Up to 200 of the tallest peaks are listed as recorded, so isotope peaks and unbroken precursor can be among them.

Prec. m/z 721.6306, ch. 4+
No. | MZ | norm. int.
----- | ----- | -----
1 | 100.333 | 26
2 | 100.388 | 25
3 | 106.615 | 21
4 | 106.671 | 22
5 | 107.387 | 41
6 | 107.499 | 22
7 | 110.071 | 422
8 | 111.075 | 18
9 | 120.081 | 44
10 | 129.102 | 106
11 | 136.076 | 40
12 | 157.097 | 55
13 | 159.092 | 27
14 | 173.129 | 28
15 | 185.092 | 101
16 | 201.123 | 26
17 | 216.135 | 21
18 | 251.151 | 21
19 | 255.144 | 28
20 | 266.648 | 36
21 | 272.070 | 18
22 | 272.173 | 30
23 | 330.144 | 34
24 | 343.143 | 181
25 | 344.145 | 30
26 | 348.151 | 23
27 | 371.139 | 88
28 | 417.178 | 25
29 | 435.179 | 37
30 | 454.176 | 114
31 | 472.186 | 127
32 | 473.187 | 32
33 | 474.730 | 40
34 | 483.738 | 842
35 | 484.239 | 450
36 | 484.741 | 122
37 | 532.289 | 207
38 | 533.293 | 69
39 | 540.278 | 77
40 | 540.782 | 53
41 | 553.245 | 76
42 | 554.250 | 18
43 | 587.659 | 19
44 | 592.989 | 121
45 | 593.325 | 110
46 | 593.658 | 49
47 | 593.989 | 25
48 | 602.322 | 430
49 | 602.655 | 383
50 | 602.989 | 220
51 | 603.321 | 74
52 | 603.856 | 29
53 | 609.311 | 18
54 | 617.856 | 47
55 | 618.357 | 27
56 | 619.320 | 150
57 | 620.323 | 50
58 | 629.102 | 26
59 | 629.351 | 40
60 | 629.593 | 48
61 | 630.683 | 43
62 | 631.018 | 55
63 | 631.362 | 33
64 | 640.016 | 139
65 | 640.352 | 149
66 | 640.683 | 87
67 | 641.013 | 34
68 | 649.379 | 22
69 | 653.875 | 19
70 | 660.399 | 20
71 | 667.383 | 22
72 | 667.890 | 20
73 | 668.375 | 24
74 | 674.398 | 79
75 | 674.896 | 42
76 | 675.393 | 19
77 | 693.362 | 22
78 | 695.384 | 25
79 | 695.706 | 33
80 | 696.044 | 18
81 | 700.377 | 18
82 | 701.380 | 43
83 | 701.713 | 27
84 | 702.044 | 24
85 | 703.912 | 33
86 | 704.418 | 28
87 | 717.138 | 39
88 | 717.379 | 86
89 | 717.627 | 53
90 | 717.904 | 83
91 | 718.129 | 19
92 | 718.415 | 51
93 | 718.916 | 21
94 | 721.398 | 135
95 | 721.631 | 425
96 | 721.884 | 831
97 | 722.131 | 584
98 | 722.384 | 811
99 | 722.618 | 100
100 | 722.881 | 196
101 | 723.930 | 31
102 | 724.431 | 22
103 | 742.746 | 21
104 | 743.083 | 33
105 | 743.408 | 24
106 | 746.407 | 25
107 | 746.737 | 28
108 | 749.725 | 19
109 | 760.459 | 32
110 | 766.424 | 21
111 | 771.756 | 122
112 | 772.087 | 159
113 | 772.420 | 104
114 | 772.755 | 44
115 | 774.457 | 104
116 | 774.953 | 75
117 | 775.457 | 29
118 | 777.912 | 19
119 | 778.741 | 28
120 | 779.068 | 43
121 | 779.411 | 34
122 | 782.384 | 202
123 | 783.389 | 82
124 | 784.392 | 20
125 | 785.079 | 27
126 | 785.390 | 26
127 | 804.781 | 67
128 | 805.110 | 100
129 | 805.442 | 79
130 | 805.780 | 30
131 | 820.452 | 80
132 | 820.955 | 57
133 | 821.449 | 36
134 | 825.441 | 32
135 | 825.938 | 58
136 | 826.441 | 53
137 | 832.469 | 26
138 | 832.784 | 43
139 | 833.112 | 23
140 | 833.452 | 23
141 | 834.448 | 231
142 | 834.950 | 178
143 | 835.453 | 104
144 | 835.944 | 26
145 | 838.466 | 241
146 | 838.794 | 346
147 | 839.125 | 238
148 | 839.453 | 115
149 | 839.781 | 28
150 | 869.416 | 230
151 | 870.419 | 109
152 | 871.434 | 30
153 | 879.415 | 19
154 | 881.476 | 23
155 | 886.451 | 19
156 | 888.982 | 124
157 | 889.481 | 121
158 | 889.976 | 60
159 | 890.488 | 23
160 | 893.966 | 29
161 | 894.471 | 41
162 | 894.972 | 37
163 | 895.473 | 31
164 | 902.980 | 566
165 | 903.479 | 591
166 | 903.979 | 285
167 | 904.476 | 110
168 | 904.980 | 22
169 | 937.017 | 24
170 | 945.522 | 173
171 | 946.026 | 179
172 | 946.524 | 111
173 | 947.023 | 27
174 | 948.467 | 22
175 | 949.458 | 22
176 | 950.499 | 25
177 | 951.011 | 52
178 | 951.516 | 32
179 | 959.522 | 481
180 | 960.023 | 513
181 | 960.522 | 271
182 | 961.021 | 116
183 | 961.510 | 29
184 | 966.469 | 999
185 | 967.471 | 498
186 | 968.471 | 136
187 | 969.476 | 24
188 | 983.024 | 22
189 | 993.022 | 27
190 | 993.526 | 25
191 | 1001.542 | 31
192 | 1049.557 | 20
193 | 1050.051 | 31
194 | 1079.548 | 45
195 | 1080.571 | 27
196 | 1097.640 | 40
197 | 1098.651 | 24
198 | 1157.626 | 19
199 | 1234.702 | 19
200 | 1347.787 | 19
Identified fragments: 272.173 is y2+ +PR, 532.289 is y4+ +PY, 266.648 is y4++, 619.320 is y5+ +S, 782.384 is y6+ +Y, 869.416 is y7+ +S, 966.469 is y8+ +P, 483.738 is y8++, 1079.548 is y9+ +L, 540.278 is y9++, 993.022 is y17++, 1049.557 is y18++ +L, 742.746 is y19+++ +K, 771.756 is y20+++ +S, 804.781 is y21+++ +V, 838.466 is y22+++ +T, 272.070 is b3+ +C[+39.9949]AG, 371.139 is b4+ +V, 472.186 is b5+ +T, 777.912 is b15++, 834.448 is b16++ +L, 902.980 is b17++ +H, 602.322 is b17+++, 959.522 is b18++ +L, 640.016 is b18+++, 701.380 is b20+++ +PS, 255.144 is y2-NH3+, 948.467 is y8-H2O+, 474.730 is y8-H2O++, 454.176 is b5-H2O+, 553.245 is b6-H2O+, 825.441 is b16-H2O++, 825.938 is b16-NH3++, 893.966 is b17-H2O++, 894.471 is b17-NH3++, 951.011 is b18-NH3++, 343.143 is a4+, 717.379 is parent-NH3++++, 721.631 is parent++++, 129.102 is int(GV-CO), 157.097 is int(GV), 173.129 is int(VT-CO), 185.092 is int(PS), 201.123 is int(VT), 216.135 is int(SK), 251.151 is int(LH), 110.071 is imm. H, 136.076 is imm. Y, 111.075 is imm. H isotope, 344.145 is a4+ isotope, 473.187 is b5+ isotope, 484.239 is y8++ isotope, 484.741 is y8++ 2nd isotope, 533.293 is y4+ isotope, 540.782 is y9++ isotope, 554.250 is b6-H2O+ isotope, 602.655 is b17+++ isotope, 602.989 is b17+++ 2nd isotope, 603.321 is b17+++ 3rd isotope, 620.323 is y5+ isotope, 640.352 is b18+++ isotope, 640.683 is b18+++ 2nd isotope, 641.013 is b18+++ 3rd isotope, 701.713 is b20+++ isotope, 702.044 is b20+++ 2nd isotope, 717.627 is parent-NH3++++ isotope, 721.884 is parent++++ isotope, 722.131 is parent++++ 2nd isotope, 722.384 is parent++++ 3rd isotope, 743.083 is y19+++ isotope, 772.087 is y20+++ isotope, 772.420 is y20+++ 2nd isotope, 772.755 is y20+++ 3rd isotope, 783.389 is y6+ isotope, 784.392 is y6+ 2nd isotope, 805.110 is y21+++ isotope, 805.442 is y21+++ 2nd isotope, 805.780 is y21+++ 3rd isotope, 826.441 is b16-NH3++ isotope, 834.950 is b16++ isotope, 835.453 is b16++ 2nd isotope, 838.794 is y22+++ isotope, 839.125 is y22+++ 2nd isotope, 839.453 is y22+++ 3rd isotope, 870.419 is y7+ isotope, 894.972 is b17-NH3++ isotope, 895.473 is b17-NH3++ 2nd isotope, 903.479 is b17++ isotope, 903.979 is b17++ 2nd isotope, 904.476 is b17++ 3rd isotope, 951.516 is b18-NH3++ isotope, 960.023 is b18++ isotope, 960.522 is b18++ 2nd isotope, 961.021 is b18++ 3rd isotope, 967.471 is y8+ isotope, 968.471 is y8+ 2nd isotope, 969.476 is y8+ 3rd isotope, 993.526 is y17++ isotope, 1050.051 is y18++ isotope
Best match: C[+39.9949]AGVTVSKLTLNRNGLHLPSYSPYPR
Conf.: 0.35

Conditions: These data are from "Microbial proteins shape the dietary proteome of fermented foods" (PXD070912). Experimental condition: material: tempeh; extract: SDS lysate, S-Trap tryptic peptides. Cleavage enzyme: trypsin. Mass spectrometer: Orbitrap Exploris 480. Fragmentation method: HCD.